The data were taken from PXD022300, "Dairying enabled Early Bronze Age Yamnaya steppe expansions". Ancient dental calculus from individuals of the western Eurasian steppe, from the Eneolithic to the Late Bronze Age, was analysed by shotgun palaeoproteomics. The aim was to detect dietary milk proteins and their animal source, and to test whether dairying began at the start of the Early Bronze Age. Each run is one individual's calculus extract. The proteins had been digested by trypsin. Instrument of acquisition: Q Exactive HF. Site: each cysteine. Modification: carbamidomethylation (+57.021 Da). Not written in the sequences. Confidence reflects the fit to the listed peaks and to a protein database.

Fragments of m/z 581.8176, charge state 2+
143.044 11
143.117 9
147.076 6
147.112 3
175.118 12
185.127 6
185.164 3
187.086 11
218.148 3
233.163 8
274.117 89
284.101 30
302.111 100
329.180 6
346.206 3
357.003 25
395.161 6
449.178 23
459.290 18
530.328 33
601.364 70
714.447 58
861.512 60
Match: DWFLAALQAK
How sure: 0.99
Modifications: none
Calculated monoisotopic mass: 1161.6182 Da
Precursor error: +2.1 ppm
Explained intensity: 85%
Bonds covered: 8 of 9
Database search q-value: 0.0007
Residues the ladder does not order: D1-W2
Peak labels: y1 147.112, int(LA) 185.127, y2 218.148, a2 274.117, b2-H2O 284.101, b2 302.111, y3-NH3 329.180, y3 346.206, b3 449.178, y4 459.290, y5 530.328, y6 601.364, y7 714.447, y8 861.512